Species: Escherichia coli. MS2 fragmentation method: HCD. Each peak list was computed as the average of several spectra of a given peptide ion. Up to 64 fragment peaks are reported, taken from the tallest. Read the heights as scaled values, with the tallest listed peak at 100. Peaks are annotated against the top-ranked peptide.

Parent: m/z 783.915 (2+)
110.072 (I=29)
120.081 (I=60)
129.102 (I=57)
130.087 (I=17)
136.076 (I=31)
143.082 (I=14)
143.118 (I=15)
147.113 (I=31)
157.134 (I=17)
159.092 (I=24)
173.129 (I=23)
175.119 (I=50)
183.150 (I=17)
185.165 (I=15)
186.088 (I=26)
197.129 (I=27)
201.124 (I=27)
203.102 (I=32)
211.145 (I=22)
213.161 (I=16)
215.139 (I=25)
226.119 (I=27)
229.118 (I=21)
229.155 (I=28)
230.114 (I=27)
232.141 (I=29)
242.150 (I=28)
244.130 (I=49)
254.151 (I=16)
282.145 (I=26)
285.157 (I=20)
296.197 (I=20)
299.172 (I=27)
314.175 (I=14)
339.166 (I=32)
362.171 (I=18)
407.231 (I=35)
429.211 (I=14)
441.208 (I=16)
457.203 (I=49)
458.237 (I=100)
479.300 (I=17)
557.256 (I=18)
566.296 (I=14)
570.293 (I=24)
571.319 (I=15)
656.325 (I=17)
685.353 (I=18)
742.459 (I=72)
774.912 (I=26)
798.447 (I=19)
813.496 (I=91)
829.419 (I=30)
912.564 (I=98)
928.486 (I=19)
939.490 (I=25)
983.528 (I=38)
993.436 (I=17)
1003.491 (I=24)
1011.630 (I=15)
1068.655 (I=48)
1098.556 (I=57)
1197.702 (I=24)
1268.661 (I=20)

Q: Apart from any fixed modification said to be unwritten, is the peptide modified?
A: Yes, it carries deamidation on N6.

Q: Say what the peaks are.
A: y1 at 175.119, y2 at 232.141, y4 at 458.237, y5 at 571.319, y7 at 798.447, y9 at 983.528, y10 at 1098.556, y12 at 1268.661, b2 at 186.088, b3 at 299.172, y4-NH3 at 441.208, b3-NH3 at 282.145, b4-NH3 at 339.166, b6-H2O at 566.296, prec-H2O++ at 774.912

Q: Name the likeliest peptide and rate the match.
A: QGLGLN[+0.9840]GQINIPEGR (0.99)

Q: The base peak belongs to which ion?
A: Ion: y4. m/z: 458.237. Corresponds to the last 4 residues (PEGR), charge 1+.

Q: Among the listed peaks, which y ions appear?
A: y1, y2, y4, y5, y7, y9, y10 and y12.

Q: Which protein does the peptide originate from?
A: Translocation and assembly module subunit TamB (tamB, P39321), residues 1060 to 1074.

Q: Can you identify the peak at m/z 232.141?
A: The ion at m/z 232.141 is y2, corresponding to the last 2 residues (GR), charge 1+.